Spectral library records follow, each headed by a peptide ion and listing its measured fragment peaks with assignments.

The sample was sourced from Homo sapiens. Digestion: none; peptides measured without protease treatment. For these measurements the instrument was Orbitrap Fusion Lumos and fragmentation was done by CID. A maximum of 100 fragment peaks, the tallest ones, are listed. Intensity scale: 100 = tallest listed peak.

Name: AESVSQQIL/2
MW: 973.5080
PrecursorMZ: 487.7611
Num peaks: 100
151.080 6
151.087 14
166.086 3
173.092 4 a2
173.128 4
178.253 11
178.263 49
201.087 5 b2
217.082 4
227.139 12
242.150 4
243.134 5
244.092 3
245.077 10
245.149 5
245.186 6 y2
260.160 6
283.042 6
288.119 5 b3
300.192 3
327.226 4
334.728 3
355.234 6 y3-18
356.216 3 y3-17
369.177 23 b4-18
371.166 4
373.244 43 y3
384.735 4
387.187 35 b4
387.236 3
399.017 17
408.218 19
409.085 3
416.941 4
422.213 36
429.705 10
437.701 5
442.092 6
442.128 5
442.748 5
443.521 4
444.156 6
444.859 21
445.191 6
451.196 9
451.696 14
452.162 4
452.214 6
453.177 4
453.237 4
455.614 4
456.209 13 b5-18
456.752 5
457.241 5 SQQI internal
462.861 4
464.880 3
465.183 20
465.263 4
465.694 4
466.257 4
469.127 11
469.166 9
469.204 16
469.238 20
470.049 6
470.087 6
470.204 35
470.256 14
471.140 28
471.244 12
471.538 5
472.063 6
484.438 4
501.303 13 y4
510.084 4
535.426 4
568.320 3
570.328 4 y5-18
579.274 6
584.267 15 b6-18
588.285 6
588.334 50 y5
594.758 5
602.276 41 b6
626.380 4
633.388 5
666.789 10
685.395 6
729.400 5
730.338 25 b7
745.449 4
773.465 6
791.399 3
808.389 10
825.408 6 b8-18
842.476 4
843.420 100 b8
876.406 3
884.487 3
922.485 3
Conf.: high

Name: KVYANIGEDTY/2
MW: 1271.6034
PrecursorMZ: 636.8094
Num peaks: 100
174.591 1
178.253 100
178.263 51
182.081 1 y1
188.071 2
217.082 2 DT internal
221.091 2
231.097 6
268.339 1
283.130 11 y2
286.318 1
304.165 2
308.370 2
344.183 2
365.958 1
380.146 15 y3-18
391.234 13 b3
398.157 11 y3
403.146 18 GEDT internal
462.272 18 b4
470.253 6
478.326 1
496.252 2
509.189 2 y4-18
512.291 1
515.383 2
520.792 3
523.764 2
532.273 5
534.792 5
537.267 2 b10-18^2
537.761 9 b10-17^2
545.778 2
546.274 80 b10^2
546.322 3
559.289 20 b5-17
565.090 1
566.210 28 y5-18
576.317 10 b5
584.221 48 y5
589.534 2
596.780 2
608.518 2
610.286 2
613.313 2
613.811 2
614.117 2
614.803 2
614.896 2
616.185 2
616.607 3
618.284 2
618.351 2
618.803 8
619.097 2
619.300 19
619.649 2
619.778 7
620.325 2
620.569 2
622.190 2
639.236 2
665.271 5
665.340 2
672.374 16 b6-17
673.176 5
673.256 2
673.448 2
674.629 3
675.274 2
675.876 2
679.297 5 y6-18
680.269 2
680.868 2
689.400 86 b6
689.470 3
693.334 2
696.270 2
697.306 24 y6
701.307 2
712.981 2
725.156 2
746.421 8 b7
765.346 2
793.339 3 y7-18
799.367 2
811.349 21 y7
864.375 5 y8-18
875.465 47 b8
882.388 20 y8
882.476 5
923.456 3
969.508 8
990.494 26 b9
1027.439 6 y9-18
1045.450 15 y9
1051.519 3
1068.577 7
1074.529 2
1091.540 64 b10
Conf.: high

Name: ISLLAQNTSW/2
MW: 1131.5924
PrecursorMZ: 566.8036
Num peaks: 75
151.074 3
151.083 3
178.252 8
178.262 13
182.082 2
184.074 2
188.071 4
202.108 1
205.098 5 y1
216.098 2 NT internal
272.201 1
277.119 1
284.187 2
292.130 4 y2
293.114 2
296.197 3 b3-18
303.130 1 NTS internal
314.208 2 b3
367.234 1
382.274 3
385.245 1 SLLA internal
393.176 3 y3
399.298 3 a4
400.286 2
407.243 1
425.254 1
427.292 8 b4
435.332 2
439.262 1
451.303 1
458.193 1
461.285 2
462.322 1
480.319 2 b5-18
485.288 4
489.210 4 y4-18
492.246 1
498.330 8 b5
505.312 2
507.221 53 y4
514.827 2
526.326 1
530.249 3
531.223 1
531.263 2
531.295 1
535.783 1
548.219 2
548.261 6
548.335 1
548.418 4
548.794 2
549.236 3
549.339 100
583.587 1
592.366 1
608.379 8 b6-18
609.364 3 b6-17
626.389 53 b6
626.512 1
635.280 13 y5
676.404 3
688.307 1 y6-18
689.291 2 y6-17
706.317 14 y6
740.433 4 b7
819.400 2 y7
823.474 5 b8-18
841.480 2 b8
910.503 3 b9-18
911.491 3 b9-17
927.568 2
928.508 9 b9
952.517 8
1002.541 2
Conf.: high

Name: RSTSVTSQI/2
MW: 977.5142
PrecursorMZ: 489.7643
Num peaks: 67
146.060 1
151.072 6
151.080 9
169.937 1
178.245 6
178.252 93
178.262 100
178.270 8
195.392 1
204.952 1
208.306 1
214.338 1
216.098 2
219.077 5
243.134 1 y2-17
244.130 1
260.161 1 y2
315.586 1
316.672 2 b6^2
323.675 1
324.522 1
342.178 2
351.184 5 b7-18^2
351.612 1
371.232 2
380.240 2
381.225 2
386.693 1
396.207 2
400.986 18
401.986 20
406.208 2
415.213 5 b8-18^2
418.995 9
424.219 12 b8^2
431.099 7
433.243 2
448.241 8 y4
449.111 7
457.241 1
458.275 29
462.574 2
463.238 2
466.762 1
469.563 2
471.707 2
471.754 8
471.833 1
472.248 2
472.456 2
526.953 2
531.290 13 b5
570.969 3
571.644 4
581.975 2
590.284 2
632.338 14 b6
705.440 2
719.373 6 b7
741.463 2
750.379 2
793.380 1
805.420 2
816.801 2
832.296 1
847.428 11 b8
850.452 2
Conf.: fairly high

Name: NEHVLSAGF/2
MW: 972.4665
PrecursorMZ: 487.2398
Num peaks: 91
151.084 35
166.086 52 y1
177.102 7
177.837 4
178.260 89
182.081 9
194.619 3
197.130 4
200.039 4
202.107 5
202.467 4
209.669 4
217.082 9
223.108 42 y2
243.134 4
245.077 22
261.144 5
272.341 4
283.043 6
284.186 5
294.145 9 y3
303.105 7
314.695 4
329.154 6
347.197 10
371.663 5
377.188 4
381.175 44 y4
382.731 73
384.736 6
387.185 8
392.146 7
395.157 17
395.200 6
395.696 6 b8-18^2
396.186 5 b8-17^2
396.729 100
399.017 34
401.148 5
402.260 6
404.162 6
426.235 17
441.134 8
441.172 6
442.203 5
443.106 16
443.260 6
446.755 4
451.194 8
454.700 7
455.219 6
456.249 5
460.287 19
461.251 5
464.976 5
465.248 6
465.671 5
467.831 5
469.074 8
469.132 6
469.165 10
469.197 16
469.229 36
469.266 12
469.305 6
471.257 8
471.510 7
509.935 6
524.507 5
526.900 6
528.959 5
530.855 7
540.414 5
546.312 7
549.352 9
581.269 16
593.304 77 b5
593.352 8
633.349 6
660.277 6
676.354 5
680.337 30 b6
693.384 24
728.335 34
733.365 27 b7-18
751.372 51 b7
792.450 24
806.315 5
807.315 44
808.394 68 b8
842.385 6
Conf.: fairly high
Runners-up: RSYSVSQF (very low)

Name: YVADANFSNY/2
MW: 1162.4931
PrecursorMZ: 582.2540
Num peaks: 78
162.393 1
170.996 1
171.629 1
173.054 2
174.302 1
178.245 7
178.252 100
178.262 97
178.269 6
182.081 6 y1
184.405 1
184.640 1
185.746 1
192.066 6
196.435 1
202.082 1 SN internal
209.092 8
219.077 7
235.144 5 a2
262.618 1
263.139 3 b2
296.124 6 y2
319.140 7
320.124 8
334.176 2 b3
337.151 8
366.129 2 y3-17
383.157 19 y3
399.717 2
436.219 2
449.203 6 b4
463.728 6
469.260 3
478.266 2
482.715 2
507.218 2
520.240 23 b5
530.225 54 y4
541.797 5
548.735 2
550.772 2
551.230 4
551.817 27
559.742 8
560.234 9
564.251 2
564.320 1
564.738 6
565.233 7
617.259 6 b6-17
634.284 51 b6
644.269 21 y5
666.312 2
673.345 2
710.385 2
715.308 6 y6
728.395 3
764.325 7 b7-17
779.391 2
781.350 17 b7
798.421 2
809.455 16
827.463 19
830.333 7 y7
851.364 2 b8-17
868.384 8 b8
883.358 2 y8-18
884.341 6 y8-17
901.371 5 y8
908.438 5
921.481 6
926.447 15
937.513 18
955.524 22
965.405 8 b9-17
966.395 3
982.428 22 b9
983.413 31 y9-17
Conf.: high